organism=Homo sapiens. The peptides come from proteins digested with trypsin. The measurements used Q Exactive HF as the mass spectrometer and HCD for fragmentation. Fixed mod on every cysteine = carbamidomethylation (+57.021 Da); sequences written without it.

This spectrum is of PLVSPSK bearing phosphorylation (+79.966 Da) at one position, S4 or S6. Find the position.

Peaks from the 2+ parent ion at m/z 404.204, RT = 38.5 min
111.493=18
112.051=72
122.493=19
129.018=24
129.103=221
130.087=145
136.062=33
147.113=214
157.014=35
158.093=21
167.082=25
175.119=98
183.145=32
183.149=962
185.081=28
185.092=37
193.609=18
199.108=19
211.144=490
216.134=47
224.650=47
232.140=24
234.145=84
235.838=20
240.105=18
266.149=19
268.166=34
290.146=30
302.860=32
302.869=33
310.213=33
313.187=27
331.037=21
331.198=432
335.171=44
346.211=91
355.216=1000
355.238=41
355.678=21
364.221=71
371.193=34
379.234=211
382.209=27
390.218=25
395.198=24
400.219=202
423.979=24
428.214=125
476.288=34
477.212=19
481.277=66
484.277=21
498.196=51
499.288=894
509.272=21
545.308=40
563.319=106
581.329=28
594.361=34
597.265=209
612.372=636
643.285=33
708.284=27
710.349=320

Modification at S4 explains y2 at 234.145, y3 at 331.198 and b4 at 477.212; modification at S6 does not. The site is S4, that is, PLVS(ph)PSK.

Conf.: 0.99
Interpreted peaks: 147.113 -> y1 | 234.145 -> y2 | 331.198 -> y3 | 498.196 -> y4 | 597.265 -> y5 | 710.349 -> y6 | 355.678 -> y6++ | 211.144 -> b2 | 310.213 -> b3 | 477.212 -> b4 | 129.103 -> y1-H2O | 130.087 -> y1-NH3 | 216.134 -> y2-H2O | 313.187 -> y3-H2O | 400.219 -> y4-H3PO4 | 499.288 -> y5-H3PO4 | 612.372 -> y6-H3PO4 | 379.234 -> b4-H3PO4 | 476.288 -> b5-H3PO4 | 563.319 -> b6-H3PO4 | 643.285 -> b6-H2O | 183.149 -> a2 | 355.216 -> parent-H3PO4++ | 395.198 -> parent-H2O++ | 167.082 -> PS-H2O internal | 185.092 -> PS internal